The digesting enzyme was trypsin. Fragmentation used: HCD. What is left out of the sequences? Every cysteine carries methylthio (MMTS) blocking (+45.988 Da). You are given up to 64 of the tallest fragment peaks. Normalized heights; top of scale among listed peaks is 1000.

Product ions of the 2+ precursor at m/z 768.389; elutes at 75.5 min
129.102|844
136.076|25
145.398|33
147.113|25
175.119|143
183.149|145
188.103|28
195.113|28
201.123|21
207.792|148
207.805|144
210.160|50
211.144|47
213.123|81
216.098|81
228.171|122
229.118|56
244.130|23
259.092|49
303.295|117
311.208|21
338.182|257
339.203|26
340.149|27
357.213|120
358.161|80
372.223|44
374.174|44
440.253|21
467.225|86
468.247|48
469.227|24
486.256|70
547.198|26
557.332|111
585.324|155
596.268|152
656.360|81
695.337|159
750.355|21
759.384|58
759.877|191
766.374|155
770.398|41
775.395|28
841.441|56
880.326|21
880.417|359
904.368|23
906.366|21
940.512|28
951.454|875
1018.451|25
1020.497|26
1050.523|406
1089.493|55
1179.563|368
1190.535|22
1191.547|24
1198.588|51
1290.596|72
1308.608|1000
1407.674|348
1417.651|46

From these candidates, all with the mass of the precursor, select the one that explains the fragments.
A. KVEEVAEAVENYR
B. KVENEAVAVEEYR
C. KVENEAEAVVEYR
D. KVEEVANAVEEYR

Answer: D, KVEEVANAVEEYR. b and y ions matched in the spectrum: 14 for A, 15 for B, 9 for C and 21 for D.

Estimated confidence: 0.99
Peaks accounted for: 175.119 is y1+; 338.182 is y2+; 467.225 is y3+; 596.268 is y4+; 695.337 is y5+; 766.374 is y6+; 880.417 is y7+; 951.454 is y8+; 1050.523 is y9+; 1179.563 is y10+; 1308.608 is y11+; 1407.674 is y12+; 228.171 is b2+; 357.213 is b3+; 486.256 is b4+; 585.324 is b5+; 656.360 is b6+; 770.398 is b7+; 841.441 is b8+; 940.512 is b9+; 1198.588 is b11+; 1290.596 is y11-H2O+; 210.160 is b2-H2O+; 211.144 is b2-NH3+; 339.203 is b3-H2O+; 468.247 is b4-H2O+; 469.227 is b4-NH3+; 557.332 is a5+; 759.384 is precursor-H2O++; 759.877 is precursor-NH3++; 201.123 is internal VE-CO; 229.118 is internal VE; 259.092 is internal EE; 340.149 is internal VEE-H2O; 358.161 is internal VEE; 136.076 is Y immonium